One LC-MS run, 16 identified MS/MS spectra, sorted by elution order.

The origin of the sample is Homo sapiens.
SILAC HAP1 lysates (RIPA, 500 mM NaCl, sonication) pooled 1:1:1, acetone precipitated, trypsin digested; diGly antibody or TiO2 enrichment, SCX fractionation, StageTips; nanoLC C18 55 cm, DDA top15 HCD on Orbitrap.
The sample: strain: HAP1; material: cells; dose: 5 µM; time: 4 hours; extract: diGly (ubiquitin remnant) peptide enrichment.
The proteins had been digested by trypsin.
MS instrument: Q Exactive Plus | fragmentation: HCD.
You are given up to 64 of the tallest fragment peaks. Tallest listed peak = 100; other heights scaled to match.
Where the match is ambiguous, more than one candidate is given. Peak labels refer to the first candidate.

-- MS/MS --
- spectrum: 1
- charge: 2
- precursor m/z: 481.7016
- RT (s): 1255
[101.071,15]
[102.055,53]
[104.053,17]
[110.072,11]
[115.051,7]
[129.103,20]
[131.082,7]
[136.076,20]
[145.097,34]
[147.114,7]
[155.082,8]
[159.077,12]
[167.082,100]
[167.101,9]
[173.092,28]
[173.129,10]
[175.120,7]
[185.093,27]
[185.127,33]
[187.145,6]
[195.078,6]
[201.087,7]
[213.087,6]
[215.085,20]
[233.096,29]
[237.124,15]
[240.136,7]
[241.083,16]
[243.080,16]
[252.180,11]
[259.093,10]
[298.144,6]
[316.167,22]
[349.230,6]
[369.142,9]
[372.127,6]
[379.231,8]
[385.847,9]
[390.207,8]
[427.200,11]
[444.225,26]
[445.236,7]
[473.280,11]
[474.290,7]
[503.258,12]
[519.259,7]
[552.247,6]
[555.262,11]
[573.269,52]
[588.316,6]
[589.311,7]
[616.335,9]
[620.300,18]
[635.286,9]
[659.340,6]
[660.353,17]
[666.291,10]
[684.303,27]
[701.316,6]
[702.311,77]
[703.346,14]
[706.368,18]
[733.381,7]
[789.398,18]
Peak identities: y1 = 185.127 | y2 = 316.167 | y3 = 444.225 | y4 = 573.269 | y5 = 702.311 | y3-NH3 = 427.200 | y4-H2O = 555.262 | y5-H2O = 684.303 | b2-H2O = 243.080 | a1 = 102.055 | a2 = 233.096 | Q immonium = 101.071 | M immonium = 104.053
Best match: EMEEQMR[+10.0083]
Conf.: confident, 99%
Modified residues: a heavy SILAC label on R7
Species: Homo sapiens
Precursor neutral mass: 961.389 Da

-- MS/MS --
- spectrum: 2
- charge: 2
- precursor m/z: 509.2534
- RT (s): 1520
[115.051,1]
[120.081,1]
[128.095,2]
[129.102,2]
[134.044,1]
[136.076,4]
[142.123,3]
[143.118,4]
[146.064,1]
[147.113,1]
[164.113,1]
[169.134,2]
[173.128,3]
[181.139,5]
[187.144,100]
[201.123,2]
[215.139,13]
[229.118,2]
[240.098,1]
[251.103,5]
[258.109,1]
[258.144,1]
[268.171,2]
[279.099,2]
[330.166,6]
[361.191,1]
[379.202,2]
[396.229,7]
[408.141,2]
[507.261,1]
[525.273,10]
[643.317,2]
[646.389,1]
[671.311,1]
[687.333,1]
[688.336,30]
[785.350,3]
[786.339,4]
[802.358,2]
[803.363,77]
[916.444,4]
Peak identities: y1 = 181.139 | y2 = 268.171 | y3 = 396.229 | y4 = 525.273 | y5 = 688.336 | y6 = 803.363 | y7 = 916.444 | b2 = 215.139 | b3 = 330.166 | y1-NH3 = 164.113 | y3-NH3 = 379.202 | y4-H2O = 507.261 | y5-NH3 = 671.311 | y6-H2O = 785.350 | y6-NH3 = 786.339 | a2 = 187.144 | internal-LD-CO = 201.123 | internal-LD = 229.118 | internal-EQ-H2O = 240.098 | internal-DY-CO = 251.103 | internal-EQ = 258.109 | internal-DY = 279.099 | internal-DYE = 408.141 | Y immonium = 136.076
Best match: TLDYEQSR[+6.0201]
Conf.: confident, 99%
Modified residues: a heavy SILAC label on R8
Species: Homo sapiens
Precursor neutral mass: 1016.492 Da

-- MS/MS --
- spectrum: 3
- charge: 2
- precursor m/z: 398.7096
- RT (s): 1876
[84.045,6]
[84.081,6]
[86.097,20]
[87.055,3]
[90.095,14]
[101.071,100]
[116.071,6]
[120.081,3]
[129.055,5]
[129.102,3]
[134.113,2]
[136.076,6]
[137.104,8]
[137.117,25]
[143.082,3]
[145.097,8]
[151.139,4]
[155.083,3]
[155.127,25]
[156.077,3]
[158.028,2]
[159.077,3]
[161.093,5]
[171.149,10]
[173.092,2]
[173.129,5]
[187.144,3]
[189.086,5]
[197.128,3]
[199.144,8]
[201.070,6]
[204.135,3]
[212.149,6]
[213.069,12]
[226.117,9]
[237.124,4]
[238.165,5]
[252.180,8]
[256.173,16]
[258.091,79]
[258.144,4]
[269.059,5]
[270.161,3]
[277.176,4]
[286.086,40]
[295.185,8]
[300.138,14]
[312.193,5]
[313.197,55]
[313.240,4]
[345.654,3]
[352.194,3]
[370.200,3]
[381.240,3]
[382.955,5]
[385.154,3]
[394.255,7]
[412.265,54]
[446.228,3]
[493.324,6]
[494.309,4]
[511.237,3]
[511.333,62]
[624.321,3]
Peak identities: y1 = 155.127 | y2 = 256.173 | y3 = 313.197 | y4 = 412.265 | y5 = 511.333 | y6(2+) = 370.200 | b2 = 286.086 | b3 = 385.154 | y1-H2O = 137.117 | y2-H2O = 238.165 | y3-H2O = 295.185 | y4-H2O = 394.255 | y5-H2O = 493.324 | y5-NH3 = 494.309 | a2 = 258.091 | internal-GT = 159.077 | internal-VV-CO = 171.149 | internal-VV = 199.144 | internal-VGT = 258.144
Best match: GC[+125.0477]VVGTK[+8.0142]
Conf.: probable, 90%
Species: Homo sapiens
Precursor neutral mass: 795.405 Da

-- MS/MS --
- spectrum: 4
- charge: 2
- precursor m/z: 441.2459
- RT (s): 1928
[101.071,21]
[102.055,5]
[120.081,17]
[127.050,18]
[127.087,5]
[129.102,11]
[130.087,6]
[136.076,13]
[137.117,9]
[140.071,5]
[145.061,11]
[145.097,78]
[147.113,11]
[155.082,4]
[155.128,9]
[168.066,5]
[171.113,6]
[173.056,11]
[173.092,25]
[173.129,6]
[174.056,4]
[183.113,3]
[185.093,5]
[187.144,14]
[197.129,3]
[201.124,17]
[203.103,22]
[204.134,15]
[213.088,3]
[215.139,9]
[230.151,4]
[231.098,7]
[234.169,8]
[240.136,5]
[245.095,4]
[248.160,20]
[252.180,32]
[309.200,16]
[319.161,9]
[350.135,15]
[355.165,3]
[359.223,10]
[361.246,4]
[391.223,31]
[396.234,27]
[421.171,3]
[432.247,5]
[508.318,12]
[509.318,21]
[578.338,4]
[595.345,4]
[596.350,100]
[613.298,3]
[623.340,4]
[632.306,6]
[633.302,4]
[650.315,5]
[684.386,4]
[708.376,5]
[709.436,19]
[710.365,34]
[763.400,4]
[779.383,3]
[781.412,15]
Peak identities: y1 = 155.128 | y2 = 252.180 | y3 = 309.200 | y4 = 396.234 | y5 = 509.318 | y6 = 596.350 | y7 = 709.436 | b2 = 173.056 | y1-H2O = 137.117 | y2-H2O = 234.169 | y6-H2O = 578.338 | b4-H2O = 355.165 | a2 = 145.061
Best match: GDISISGPK[+8.0142]
Conf.: confident, 99%
Modified residues: a heavy SILAC label on K9
Species: Homo sapiens
Precursor neutral mass: 880.477 Da

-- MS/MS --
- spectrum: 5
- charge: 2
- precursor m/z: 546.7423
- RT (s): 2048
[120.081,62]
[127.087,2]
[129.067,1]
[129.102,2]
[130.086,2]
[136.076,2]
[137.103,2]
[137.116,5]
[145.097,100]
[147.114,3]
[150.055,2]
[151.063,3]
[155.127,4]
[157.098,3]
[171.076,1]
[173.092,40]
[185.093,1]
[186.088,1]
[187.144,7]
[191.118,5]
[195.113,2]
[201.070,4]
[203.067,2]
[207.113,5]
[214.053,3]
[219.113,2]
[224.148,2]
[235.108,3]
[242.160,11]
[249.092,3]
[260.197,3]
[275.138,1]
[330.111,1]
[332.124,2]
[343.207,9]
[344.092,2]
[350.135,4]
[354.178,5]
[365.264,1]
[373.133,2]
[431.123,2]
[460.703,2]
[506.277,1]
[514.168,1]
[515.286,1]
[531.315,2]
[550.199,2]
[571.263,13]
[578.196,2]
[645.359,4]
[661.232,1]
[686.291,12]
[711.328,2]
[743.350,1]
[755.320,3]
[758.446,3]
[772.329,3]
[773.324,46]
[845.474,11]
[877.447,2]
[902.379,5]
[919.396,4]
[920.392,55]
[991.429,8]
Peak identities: y1 = 155.127 | y2 = 242.160 | y3 = 343.207 | y4 = 571.263 | y5 = 686.291 | y6 = 773.324 | y7 = 920.392 | y7(2+) = 460.703 | y8 = 991.429 | b2 = 173.092 | y1-H2O = 137.116 | y2-H2O = 224.148 | y6-H2O = 755.320 | y7-H2O = 902.379 | a2 = 145.097 | internal-AF-CO = 191.118 | internal-SD = 203.067 | internal-FS-CO = 207.113 | internal-AF = 219.113 | internal-FS = 235.108 | internal-C[+125.0477]T = 330.111 | internal-FSD-H2O = 332.124 | internal-DC[+125.0477] = 344.092 | internal-FSD = 350.135 | internal-SDC[+125.0477] = 431.123 | internal-FSDC[+125.0477] = 578.196 | F immonium = 120.081
Best match: TAFSDC[+125.0477]TSK[+8.0142]
Conf.: probable, 90%
Species: Homo sapiens
Precursor neutral mass: 1091.470 Da

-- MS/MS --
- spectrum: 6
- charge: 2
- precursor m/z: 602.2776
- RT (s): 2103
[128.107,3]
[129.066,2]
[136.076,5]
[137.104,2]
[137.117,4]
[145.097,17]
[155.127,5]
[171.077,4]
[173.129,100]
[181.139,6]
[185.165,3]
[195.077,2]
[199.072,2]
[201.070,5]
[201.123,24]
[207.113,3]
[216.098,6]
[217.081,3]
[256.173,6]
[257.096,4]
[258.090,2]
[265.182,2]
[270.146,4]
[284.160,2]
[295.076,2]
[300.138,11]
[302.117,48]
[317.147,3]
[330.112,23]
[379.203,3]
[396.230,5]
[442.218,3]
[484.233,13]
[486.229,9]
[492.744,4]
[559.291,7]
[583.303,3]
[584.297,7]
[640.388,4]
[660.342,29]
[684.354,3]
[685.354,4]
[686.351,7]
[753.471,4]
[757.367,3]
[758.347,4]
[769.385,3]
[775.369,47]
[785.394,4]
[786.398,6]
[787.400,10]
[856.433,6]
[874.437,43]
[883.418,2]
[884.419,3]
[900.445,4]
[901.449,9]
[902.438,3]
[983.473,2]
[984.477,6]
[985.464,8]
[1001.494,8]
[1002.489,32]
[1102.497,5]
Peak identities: y1 = 181.139 | y3 = 396.230 | y4 = 559.291 | y5 = 660.342 | y6 = 775.369 | y7 = 874.437 | y8 = 1102.497 | b2 = 330.112 | y3-NH3 = 379.203 | y6-NH3 = 758.347 | y7-H2O = 856.433 | a2 = 302.117 | Y immonium = 136.076
Best match: TC[+125.0477]VDTYTNR[+6.0201]
Conf.: probable, 90%
Species: Homo sapiens
Precursor neutral mass: 1202.541 Da

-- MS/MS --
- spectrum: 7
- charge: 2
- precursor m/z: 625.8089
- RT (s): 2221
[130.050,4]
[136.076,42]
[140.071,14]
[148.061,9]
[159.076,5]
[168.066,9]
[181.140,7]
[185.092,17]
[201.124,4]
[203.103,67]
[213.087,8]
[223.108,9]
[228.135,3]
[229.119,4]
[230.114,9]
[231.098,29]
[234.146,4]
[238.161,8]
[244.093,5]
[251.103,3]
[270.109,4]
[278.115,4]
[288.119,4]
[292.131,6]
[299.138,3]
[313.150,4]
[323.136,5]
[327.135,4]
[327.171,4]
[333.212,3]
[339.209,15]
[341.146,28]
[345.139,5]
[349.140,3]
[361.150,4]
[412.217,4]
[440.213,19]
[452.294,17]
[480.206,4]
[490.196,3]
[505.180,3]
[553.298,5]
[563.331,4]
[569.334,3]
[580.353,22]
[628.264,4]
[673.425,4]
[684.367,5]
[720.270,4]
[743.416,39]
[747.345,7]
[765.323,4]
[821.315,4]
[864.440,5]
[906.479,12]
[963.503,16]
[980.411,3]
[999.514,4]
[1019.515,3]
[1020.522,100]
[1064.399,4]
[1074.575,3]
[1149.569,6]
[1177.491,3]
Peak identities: y1 = 181.140 | y2 = 238.161 | y3 = 339.209 | y4 = 452.294 | y5 = 580.353 | y6 = 743.416 | y7 = 906.479 | y8 = 963.503 | y9 = 1020.522 | y10 = 1149.569 | b2 = 231.098 | b3 = 288.119 | b4 = 345.139 | b2-H2O = 213.087 | b3-H2O = 270.109 | b5-H2O = 490.196 | a2 = 203.103 | internal-TG = 159.076 | internal-EGG = 244.093 | internal-GGY = 278.115 | internal-YQ = 292.131 | internal-YY-CO = 299.138 | internal-YY = 327.135 | Y immonium = 136.076
Best match: TEGGYYQITGR[+6.0201]
Conf.: confident, 99%
Modified residues: a heavy SILAC label on R11
Species: Homo sapiens
Precursor neutral mass: 1249.603 Da

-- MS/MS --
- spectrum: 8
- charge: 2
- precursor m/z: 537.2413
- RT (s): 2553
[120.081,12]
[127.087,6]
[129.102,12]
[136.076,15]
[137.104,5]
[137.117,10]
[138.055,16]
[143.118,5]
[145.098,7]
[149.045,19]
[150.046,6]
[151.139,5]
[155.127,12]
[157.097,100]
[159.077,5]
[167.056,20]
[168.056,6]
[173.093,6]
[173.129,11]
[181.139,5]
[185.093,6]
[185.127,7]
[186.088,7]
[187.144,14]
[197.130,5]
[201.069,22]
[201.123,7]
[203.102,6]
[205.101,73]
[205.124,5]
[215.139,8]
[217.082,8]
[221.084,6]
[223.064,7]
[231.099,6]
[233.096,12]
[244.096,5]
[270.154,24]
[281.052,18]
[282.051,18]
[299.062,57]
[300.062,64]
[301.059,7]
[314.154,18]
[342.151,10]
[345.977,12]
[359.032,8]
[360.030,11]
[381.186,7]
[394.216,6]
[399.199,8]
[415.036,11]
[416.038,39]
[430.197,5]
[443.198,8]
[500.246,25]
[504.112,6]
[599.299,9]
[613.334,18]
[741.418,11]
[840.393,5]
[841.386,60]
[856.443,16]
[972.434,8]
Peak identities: y1 = 155.127 | y2 = 270.154 | y3 = 399.199 | y4 = 500.246 | y5 = 613.334 | y6 = 841.386 | y7 = 972.434 | b2 = 233.096 | y1-H2O = 137.117 | y3-H2O = 381.186 | a2 = 205.101 | internal-C[+125.0477]LT = 443.198
Best match: TMC[+125.0477]LTEDK[+8.0142]
Conf.: probable, 90%
Species: Homo sapiens
Precursor neutral mass: 1072.468 Da

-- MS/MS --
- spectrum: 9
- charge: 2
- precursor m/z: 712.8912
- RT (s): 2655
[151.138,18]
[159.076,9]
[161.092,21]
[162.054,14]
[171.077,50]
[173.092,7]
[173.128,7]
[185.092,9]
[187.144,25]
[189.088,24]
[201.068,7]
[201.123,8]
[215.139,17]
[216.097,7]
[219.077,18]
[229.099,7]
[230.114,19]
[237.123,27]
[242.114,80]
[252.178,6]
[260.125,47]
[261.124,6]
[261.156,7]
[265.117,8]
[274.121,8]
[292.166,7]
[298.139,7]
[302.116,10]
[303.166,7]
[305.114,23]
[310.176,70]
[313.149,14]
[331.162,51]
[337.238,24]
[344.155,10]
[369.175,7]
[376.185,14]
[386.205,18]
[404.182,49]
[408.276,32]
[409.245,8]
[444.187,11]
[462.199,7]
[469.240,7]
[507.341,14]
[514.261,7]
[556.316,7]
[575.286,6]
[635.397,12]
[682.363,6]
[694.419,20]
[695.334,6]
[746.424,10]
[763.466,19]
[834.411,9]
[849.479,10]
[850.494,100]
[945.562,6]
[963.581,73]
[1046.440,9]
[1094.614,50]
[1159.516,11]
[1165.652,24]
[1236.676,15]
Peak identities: y1 = 151.138 | y3 = 337.238 | y4 = 408.276 | y5 = 507.341 | y6 = 635.397 | y7 = 763.466 | y8 = 850.494 | y9 = 963.581 | y10 = 1094.614 | y11 = 1165.652 | y12 = 1236.676 | b2 = 189.088 | b3 = 260.125 | b4 = 331.162 | b5 = 462.199 | b6 = 575.286 | y7-NH3 = 746.424 | y9-H2O = 945.562 | b2-H2O = 171.077 | b3-H2O = 242.114 | b4-H2O = 313.149 | b5-H2O = 444.187 | a2 = 161.092 | a4 = 303.166 | internal-SA = 159.076 | internal-LS-CO = 173.128 | internal-LS = 201.123 | internal-SQ = 216.097 | internal-SAA = 230.114 | internal-AAM = 274.121 | internal-SQQ = 344.155 | internal-QVAS = 386.205
Best match: TSAAMLSQQVASVK[+4.0251]
Conf.: confident, 99%
Modified residues: a SILAC label on K14
Species: Homo sapiens
Precursor neutral mass: 1423.768 Da

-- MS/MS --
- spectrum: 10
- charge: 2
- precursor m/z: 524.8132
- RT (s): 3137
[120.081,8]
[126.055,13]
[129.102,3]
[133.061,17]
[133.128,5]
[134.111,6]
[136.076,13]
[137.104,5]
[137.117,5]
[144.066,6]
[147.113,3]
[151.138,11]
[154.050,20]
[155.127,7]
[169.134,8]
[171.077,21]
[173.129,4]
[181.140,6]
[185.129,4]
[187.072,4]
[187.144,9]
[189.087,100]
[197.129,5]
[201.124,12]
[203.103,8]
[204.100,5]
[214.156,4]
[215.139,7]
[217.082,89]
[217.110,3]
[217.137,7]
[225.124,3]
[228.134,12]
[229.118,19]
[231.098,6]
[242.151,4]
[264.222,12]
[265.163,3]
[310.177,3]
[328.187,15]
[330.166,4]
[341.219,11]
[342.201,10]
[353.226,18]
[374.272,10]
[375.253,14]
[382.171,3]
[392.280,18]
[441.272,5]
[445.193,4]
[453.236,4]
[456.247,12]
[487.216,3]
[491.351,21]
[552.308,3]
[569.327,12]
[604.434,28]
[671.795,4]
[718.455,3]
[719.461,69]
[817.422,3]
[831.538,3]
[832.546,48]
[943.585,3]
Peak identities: y1 = 151.138 | y2 = 264.222 | y3 = 392.280 | y4 = 491.351 | y5 = 604.434 | y6 = 719.461 | y7 = 832.546 | b2 = 217.082 | b3 = 330.166 | b4 = 445.193 | y1-H2O = 133.128 | y1-NH3 = 134.111 | y3-H2O = 374.272 | y3-NH3 = 375.253 | y8-H2O = 943.585 | a2 = 189.087 | internal-ID-CO = 201.124 | internal-QI-CO = 214.156 | internal-VQ = 228.134 | internal-ID = 229.118 | internal-QI = 242.151 | internal-DLV = 328.187 | internal-LVQ = 341.219 | internal-IDL = 342.201 | internal-IDLV = 441.272 | internal-DLVQ = 456.247
Best match: SEIDLVQIK[+4.0251]
Conf.: confident, 99%
Modified residues: a SILAC label on K9
Species: Homo sapiens
Precursor neutral mass: 1047.612 Da

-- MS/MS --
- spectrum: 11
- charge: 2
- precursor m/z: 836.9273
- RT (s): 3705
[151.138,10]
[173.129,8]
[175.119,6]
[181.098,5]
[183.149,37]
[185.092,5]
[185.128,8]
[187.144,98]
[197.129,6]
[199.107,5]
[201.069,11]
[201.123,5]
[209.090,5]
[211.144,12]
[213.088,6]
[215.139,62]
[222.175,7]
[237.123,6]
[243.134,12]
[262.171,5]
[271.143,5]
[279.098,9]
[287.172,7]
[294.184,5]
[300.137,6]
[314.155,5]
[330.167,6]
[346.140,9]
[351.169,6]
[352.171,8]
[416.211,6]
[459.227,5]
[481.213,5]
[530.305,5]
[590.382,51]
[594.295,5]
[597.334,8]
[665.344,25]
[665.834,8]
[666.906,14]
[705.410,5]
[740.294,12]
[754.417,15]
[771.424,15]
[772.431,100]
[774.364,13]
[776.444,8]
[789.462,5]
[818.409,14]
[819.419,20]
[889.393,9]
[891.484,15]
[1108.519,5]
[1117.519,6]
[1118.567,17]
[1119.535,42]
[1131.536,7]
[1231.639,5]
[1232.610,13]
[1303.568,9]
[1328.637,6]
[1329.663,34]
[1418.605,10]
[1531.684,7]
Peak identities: y1 = 151.138 | y2 = 222.175 | y6 = 590.382 | y7 = 705.410 | y8 = 776.444 | y9 = 891.484 | y10 = 1119.535 | y11 = 1232.610 | y12 = 1329.663 | y12(2+) = 665.344 | b2 = 215.139 | b2-H2O = 197.129 | a2 = 187.144 | internal-PI-CO = 183.149 | internal-PS = 185.092 | internal-AL = 185.128 | internal-PI = 211.144 | internal-DP = 213.088 | internal-LE = 243.134 | internal-PIC[+125.0477]DAD = 740.294
Best match: TLEPIC[+125.0477]DADPSALAK[+4.0251]
Conf.: probable, 90%
Species: Homo sapiens
Precursor neutral mass: 1671.840 Da

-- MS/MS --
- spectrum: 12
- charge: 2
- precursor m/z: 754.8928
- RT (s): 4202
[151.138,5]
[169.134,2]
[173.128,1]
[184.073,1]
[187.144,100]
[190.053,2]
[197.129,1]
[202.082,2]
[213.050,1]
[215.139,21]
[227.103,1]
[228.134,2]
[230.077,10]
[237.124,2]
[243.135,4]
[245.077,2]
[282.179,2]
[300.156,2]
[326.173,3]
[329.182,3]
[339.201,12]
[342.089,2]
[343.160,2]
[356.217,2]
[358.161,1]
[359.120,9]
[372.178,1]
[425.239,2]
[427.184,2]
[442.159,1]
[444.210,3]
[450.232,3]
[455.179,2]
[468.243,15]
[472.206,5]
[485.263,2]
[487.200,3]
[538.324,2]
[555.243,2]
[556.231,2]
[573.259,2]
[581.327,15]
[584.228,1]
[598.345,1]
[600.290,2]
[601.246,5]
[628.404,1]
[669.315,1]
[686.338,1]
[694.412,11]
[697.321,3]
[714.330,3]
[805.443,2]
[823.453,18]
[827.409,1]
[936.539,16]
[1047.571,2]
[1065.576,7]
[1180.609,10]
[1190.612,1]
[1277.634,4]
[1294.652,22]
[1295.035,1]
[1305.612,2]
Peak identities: y1 = 151.138 | y2 = 282.179 | y3 = 339.201 | y4 = 468.243 | y5 = 581.327 | y6 = 694.412 | y7 = 823.453 | y8 = 936.539 | y9 = 1065.576 | y10 = 1180.609 | y11 = 1294.652 | b2 = 215.139 | b3 = 329.182 | b4 = 444.210 | b6 = 686.338 | y4-H2O = 450.232 | y7-H2O = 805.443 | y9-H2O = 1047.571 | y11-NH3 = 1277.634 | b2-H2O = 197.129 | b4-NH3 = 427.184 | b5-H2O = 555.243 | b5-NH3 = 556.231 | b6-NH3 = 669.315 | a2 = 187.144 | internal-ND-CO = 202.082 | internal-LN = 228.134 | internal-ND = 230.077 | internal-EL = 243.135 | internal-DE = 245.077 | internal-IEG = 300.156 | internal-LND = 343.160 | internal-LEI = 356.217 | internal-DEL = 358.161 | internal-NDE = 359.120 | internal-ELE = 372.178 | internal-LNDE = 472.206 | internal-ELEI = 485.263 | internal-DELE = 487.200
Best match: TLNDELEIIEGMK[+4.0251]
Conf.: confident, 99%
Modified residues: a SILAC label on K13
Species: Homo sapiens
Precursor neutral mass: 1507.771 Da

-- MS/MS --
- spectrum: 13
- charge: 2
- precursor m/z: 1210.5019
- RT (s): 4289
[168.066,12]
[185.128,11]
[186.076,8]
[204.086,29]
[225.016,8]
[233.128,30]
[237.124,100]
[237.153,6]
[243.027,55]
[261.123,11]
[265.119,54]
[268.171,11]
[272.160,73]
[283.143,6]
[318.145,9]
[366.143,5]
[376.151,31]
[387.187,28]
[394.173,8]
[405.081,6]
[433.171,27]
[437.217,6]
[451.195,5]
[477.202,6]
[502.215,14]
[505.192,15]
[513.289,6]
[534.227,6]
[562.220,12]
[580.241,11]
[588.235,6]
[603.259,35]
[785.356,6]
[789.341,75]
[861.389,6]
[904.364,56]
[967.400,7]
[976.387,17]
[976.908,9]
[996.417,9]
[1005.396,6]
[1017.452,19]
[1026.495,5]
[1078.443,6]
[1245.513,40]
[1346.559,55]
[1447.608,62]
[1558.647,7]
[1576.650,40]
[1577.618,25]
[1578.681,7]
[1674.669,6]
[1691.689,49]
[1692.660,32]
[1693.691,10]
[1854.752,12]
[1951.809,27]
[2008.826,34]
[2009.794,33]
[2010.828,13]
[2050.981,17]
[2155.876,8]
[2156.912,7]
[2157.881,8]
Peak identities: y1 = 185.128 | y2 = 272.160 | y3 = 387.187 | y4 = 502.215 | y5 = 603.259 | y6 = 789.341 | y7 = 904.364 | y8 = 1017.452 | y9 = 1245.513 | y10 = 1346.559 | y11 = 1447.608 | y12 = 1576.650 | y13 = 1691.689 | y14 = 1854.752 | y15 = 1951.809 | y15(2+) = 976.387 | y16 = 2008.826 | y17 = 2155.876 | y17(2+) = 1078.443 | b2 = 265.119 | y12-H2O = 1558.647 | y13-NH3 = 1674.669 | y15-H2O(2+) = 967.400 | b3-H2O = 394.173 | b4-H2O = 451.195 | a2 = 237.124 | internal-PY-CO = 233.128 | internal-PY = 261.123 | internal-GPY = 318.145 | internal-PYD = 376.151 | internal-GPYD = 433.171 | internal-PYDE = 505.192
Best match: TYFGPYDETTC[+125.0477]IDWTDDSR[+10.0083]
Conf.: probable, 90%
Species: Homo sapiens
Precursor neutral mass: 2418.989 Da

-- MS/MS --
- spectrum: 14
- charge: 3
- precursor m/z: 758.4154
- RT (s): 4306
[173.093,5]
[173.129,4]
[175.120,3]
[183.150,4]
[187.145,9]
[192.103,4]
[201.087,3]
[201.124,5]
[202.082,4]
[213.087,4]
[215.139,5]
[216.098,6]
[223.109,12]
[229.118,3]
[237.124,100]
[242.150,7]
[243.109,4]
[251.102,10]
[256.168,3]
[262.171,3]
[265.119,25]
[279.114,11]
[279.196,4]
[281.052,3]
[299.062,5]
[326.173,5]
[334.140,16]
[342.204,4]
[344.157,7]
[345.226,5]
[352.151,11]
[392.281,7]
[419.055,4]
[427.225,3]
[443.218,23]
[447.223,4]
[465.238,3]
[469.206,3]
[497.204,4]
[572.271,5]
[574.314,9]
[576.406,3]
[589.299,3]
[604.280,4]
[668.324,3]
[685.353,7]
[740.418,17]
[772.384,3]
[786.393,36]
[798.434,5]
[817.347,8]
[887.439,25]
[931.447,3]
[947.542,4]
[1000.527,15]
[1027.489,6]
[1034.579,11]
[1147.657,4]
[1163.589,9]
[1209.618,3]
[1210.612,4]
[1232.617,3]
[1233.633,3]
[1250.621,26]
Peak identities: y2 = 279.196 | y3 = 392.281 | y5 = 576.406 | y8 = 947.542 | y9 = 1034.579 | y10 = 1147.657 | b2 = 216.098 | b3 = 344.157 | b5 = 572.271 | b6 = 685.353 | b7 = 798.434 | y2-NH3 = 262.171 | b6-NH3 = 668.324
Best match: TNQIDLLQAEISENQAIIQK[+4.0251]
Conf.: probable, 90%
Modified residues: a SILAC label on K20
Species: Homo sapiens
Precursor neutral mass: 2272.224 Da

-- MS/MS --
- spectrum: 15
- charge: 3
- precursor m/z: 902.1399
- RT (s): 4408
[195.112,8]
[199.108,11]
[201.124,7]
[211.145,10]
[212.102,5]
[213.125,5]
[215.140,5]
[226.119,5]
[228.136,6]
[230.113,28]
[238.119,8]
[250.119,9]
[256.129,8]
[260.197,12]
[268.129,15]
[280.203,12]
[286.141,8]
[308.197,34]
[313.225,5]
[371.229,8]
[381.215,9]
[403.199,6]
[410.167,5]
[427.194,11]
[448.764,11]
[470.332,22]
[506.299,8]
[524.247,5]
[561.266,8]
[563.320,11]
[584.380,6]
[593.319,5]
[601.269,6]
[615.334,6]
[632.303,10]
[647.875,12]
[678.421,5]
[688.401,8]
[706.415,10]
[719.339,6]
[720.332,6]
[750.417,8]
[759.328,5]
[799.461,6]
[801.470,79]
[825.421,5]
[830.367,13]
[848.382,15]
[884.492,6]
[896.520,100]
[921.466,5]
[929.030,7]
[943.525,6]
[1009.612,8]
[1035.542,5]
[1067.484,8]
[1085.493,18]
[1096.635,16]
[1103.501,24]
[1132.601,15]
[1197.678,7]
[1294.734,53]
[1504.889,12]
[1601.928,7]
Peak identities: y2 = 260.197 | y4 = 470.332 | y5 = 584.380 | y7 = 799.461 | y8 = 896.520 | y8(2+) = 448.764 | y9 = 1009.612 | y10 = 1096.635 | y11 = 1197.678 | y12 = 1294.734 | y12(2+) = 647.875 | y14 = 1504.889 | y15 = 1601.928 | y15(2+) = 801.470 | y18(2+) = 929.030 | b2 = 230.113 | b4 = 561.266 | b5 = 632.303 | b6 = 719.339 | b7 = 848.382 | b10 = 1103.501 | b2-H2O = 212.102 | b7-H2O = 830.367 | b10-H2O = 1085.493 | internal-PP = 195.112 | internal-TP = 199.108 | internal-SL = 201.124 | internal-PL = 211.145 | internal-PGT-H2O = 238.119 | internal-PGT = 256.129 | internal-PTS-H2O = 268.129 | internal-PTS = 286.141 | internal-PPL = 308.197 | internal-LW[+31.9898]A = 403.199 | internal-PSQN = 427.194 | internal-PPLPT = 506.299 | internal-PSQNP = 524.247 | internal-PGTPPL = 563.320
Best match: TQLW[+31.9898]ASEPGTPPLPTSLPSQNPILK
Conf.: probable, 90%
Modified residues: dioxidation on W4
Species: Homo sapiens
Precursor neutral mass: 2703.398 Da

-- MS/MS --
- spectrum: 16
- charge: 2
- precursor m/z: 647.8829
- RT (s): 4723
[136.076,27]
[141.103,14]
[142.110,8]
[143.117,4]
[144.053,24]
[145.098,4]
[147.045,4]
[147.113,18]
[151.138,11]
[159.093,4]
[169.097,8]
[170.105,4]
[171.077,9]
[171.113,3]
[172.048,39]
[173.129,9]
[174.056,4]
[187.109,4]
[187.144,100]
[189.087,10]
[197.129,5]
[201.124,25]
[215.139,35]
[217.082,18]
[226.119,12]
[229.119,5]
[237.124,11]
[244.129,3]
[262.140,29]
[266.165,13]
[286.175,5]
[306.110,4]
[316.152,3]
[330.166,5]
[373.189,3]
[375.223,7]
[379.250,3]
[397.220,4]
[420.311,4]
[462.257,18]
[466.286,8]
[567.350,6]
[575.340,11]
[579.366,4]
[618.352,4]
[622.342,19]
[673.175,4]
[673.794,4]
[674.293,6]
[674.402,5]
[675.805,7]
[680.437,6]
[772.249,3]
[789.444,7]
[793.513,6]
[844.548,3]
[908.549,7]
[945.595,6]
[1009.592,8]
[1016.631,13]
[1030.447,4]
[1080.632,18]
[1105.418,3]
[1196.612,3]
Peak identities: y1 = 151.138 | y4 = 420.311 | y5 = 567.350 | y6 = 680.437 | y7 = 793.513 | y8 = 908.549 | y9 = 1009.592 | y10 = 1080.632 | b2 = 215.139 | b3 = 286.175 | y8-CH4SO = 844.548 | y9-CH4SO = 945.595 | y10-CH4SO = 1016.631 | b2-H2O = 197.129 | a2 = 187.144 | internal-TDI = 330.166
Best match: TLATDILM[+15.9949]GVLK[+4.0251]
Conf.: confident, 99%
Modified residues: oxidation on M8 and a SILAC label on K12
Species: Homo sapiens
Precursor neutral mass: 1293.751 Da